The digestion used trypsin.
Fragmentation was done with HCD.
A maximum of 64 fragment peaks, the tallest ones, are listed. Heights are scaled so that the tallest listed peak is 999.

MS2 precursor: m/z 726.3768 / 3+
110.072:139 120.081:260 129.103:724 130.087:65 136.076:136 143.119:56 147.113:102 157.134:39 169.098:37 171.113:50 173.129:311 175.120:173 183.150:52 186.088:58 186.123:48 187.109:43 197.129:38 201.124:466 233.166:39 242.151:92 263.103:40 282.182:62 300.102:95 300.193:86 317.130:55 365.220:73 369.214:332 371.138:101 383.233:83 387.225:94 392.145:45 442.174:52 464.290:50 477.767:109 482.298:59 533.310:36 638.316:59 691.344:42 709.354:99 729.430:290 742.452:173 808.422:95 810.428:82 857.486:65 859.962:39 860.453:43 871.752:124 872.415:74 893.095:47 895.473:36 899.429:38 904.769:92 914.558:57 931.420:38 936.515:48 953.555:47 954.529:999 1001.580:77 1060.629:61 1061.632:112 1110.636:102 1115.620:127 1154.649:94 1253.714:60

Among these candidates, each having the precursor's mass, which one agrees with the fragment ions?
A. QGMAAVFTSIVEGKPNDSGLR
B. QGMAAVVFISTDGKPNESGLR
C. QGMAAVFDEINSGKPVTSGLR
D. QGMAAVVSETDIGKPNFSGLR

Choose C, QGMAAVFDEINSGKPVTSGLR. b and y ions with a match: 6 for A, 6 for B, 12 for C and 6 for D.

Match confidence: probable, 90%
Identified fragments:
175.120,y1
533.310,y5
729.430,y7
365.220,y7^2+
914.558,y9
1001.580,y10
1115.620,y11
810.428,y15^2+
859.962,y16^2+
895.473,y17^2+
186.088,b2
317.130,b3
300.102,b3-NH3
371.138,b4-NH3
442.174,b5-NH3
242.151,AAV internal
392.145,FDE internal
120.081,imm. F